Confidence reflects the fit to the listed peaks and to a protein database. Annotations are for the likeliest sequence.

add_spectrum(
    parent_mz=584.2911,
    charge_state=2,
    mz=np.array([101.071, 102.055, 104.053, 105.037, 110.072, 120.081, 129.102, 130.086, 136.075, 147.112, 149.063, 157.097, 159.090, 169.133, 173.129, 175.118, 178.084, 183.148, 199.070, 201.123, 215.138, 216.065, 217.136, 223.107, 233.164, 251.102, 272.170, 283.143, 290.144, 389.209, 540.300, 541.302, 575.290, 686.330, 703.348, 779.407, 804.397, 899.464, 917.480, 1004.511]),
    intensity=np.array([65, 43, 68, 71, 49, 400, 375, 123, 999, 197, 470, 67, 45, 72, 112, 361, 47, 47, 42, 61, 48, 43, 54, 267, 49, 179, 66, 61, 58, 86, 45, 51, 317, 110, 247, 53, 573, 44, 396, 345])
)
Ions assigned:
ion	m/z
y1	175.12
y2	290.14
y3	389.21
y4	575.29
y5	703.35
y6	804.40
y7	917.48
y8	1004.51
b2	251.10
y7-H2O	899.46
a2	223.11
int(SL-CO)	173.13
int(SL)	201.12
int(LT)	215.14
imm. Q	101.07
imm. Y	136.08
imm. W	159.09
Ranked matches:
1. YSLTQWVDR	very high, 99%
Modified residues: none | Chemical formula: C53H78N14O16 | Monoisotopic mass: 1166.5720 Da | Error: -3.7 ppm | Intensity explained: 62% | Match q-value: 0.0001 | From protein: S100P-binding protein (S100PBP, Q96BU1) | Protein's organism: Homo sapiens | Stretches of unproven order: none

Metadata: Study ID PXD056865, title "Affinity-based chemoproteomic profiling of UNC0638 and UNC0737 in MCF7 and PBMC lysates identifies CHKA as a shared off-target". The origin of the sample is Homo sapiens. Sample conditions: strain: peripheral blood mononuclear cells; material: whole cell lysate; extract: affinity pull-down on immobilised UNC0965 (biotinylated UNC0638). Proteins were digested with trypsin. Measurements were performed with Q Exactive as the instrument. These are deconvoluted peaks, so an ion of higher charge, the precursor included, can appear at its 1+ m/z.